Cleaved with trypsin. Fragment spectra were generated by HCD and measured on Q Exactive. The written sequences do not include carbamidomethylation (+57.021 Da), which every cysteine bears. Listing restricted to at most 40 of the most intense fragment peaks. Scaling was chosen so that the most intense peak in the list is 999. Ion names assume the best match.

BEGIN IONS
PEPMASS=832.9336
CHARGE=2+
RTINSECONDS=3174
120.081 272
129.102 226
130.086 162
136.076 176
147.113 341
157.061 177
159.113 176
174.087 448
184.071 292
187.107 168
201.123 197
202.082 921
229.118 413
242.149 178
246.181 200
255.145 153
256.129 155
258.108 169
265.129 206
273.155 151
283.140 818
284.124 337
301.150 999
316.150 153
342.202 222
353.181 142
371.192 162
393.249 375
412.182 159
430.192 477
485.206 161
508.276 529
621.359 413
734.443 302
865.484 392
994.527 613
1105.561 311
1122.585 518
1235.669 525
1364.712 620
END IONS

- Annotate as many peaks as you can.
  301.150 (b3), 202.082 (b2), 283.140 (b3-H2O), 1364.712 (y11), 994.527 (y8), 508.276 (y4), 1235.669 (y10), 1122.585 (y9), 430.192 (b4), 174.087 (a2), 621.359 (y5), 229.118 (int. VE), 865.484 (y7), 393.249 (y3), 147.113 (y1), 284.124 (b3-NH3), 1105.561 (y9-NH3), 734.443 (y6), 184.071 (b2-H2O), 120.081 (imm. F), 129.102 (y1-H2O), 342.202 (int. VEL), 246.181 (y2), 201.123 (int. VE-CO), 242.149 (int. LQ), 159.113 (int. SV-CO), 258.108 (int. QE), 187.107 (int. SV), 130.086 (y1-NH3), 371.192 (int. ELQ), 412.182 (b4-H2O), 316.150 (int. SVE), 273.155 (a3), 353.181 (int. ELQ-H2O)

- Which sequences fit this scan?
  NSVELQEMLLDFVK
Match confidence: 99%
Other possibilities: none in contention

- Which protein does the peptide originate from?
  Copper amine oxidase-like domain-containing protein (Cthe_1912, A3DGQ2, Acetivibrio thermocellus), residues 178 to 191.